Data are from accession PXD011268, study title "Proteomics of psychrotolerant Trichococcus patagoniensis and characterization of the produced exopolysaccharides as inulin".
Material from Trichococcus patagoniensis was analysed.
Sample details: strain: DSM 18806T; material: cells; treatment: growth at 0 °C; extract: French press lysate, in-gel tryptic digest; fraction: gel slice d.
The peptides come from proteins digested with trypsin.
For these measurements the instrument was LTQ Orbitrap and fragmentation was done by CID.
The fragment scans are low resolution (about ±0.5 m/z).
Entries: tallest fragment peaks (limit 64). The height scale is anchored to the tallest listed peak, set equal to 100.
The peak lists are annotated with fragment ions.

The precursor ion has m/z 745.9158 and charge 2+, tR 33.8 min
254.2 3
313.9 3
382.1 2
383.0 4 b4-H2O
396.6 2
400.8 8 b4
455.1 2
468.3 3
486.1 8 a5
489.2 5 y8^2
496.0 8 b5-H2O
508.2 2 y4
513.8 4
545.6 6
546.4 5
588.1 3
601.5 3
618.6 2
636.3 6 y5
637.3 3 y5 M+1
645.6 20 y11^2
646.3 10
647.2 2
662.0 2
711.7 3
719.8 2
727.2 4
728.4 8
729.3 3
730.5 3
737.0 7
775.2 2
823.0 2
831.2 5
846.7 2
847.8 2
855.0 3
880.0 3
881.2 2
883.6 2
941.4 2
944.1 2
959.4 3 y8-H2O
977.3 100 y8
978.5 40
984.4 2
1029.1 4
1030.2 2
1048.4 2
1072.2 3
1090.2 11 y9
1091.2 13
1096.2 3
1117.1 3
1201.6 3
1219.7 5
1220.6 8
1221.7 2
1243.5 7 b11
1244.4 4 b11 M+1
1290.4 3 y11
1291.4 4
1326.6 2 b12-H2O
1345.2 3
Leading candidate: SLAELPEDKLFTK (99%)
Modified residues: none; Theoretical neutral mass: 1489.8028 Da; Precursor error: +9.5 ppm; Share of listed intensity explained: 49%; Cleavages seen: 6 of 12; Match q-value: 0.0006; Source protein: Sugar-phosphatase (C8U37_11727, A0A2T5IF16); Location: 141-153; Order taken from the database: S1-L2, A3-E4, P6-D8, L10-F11, T12-K13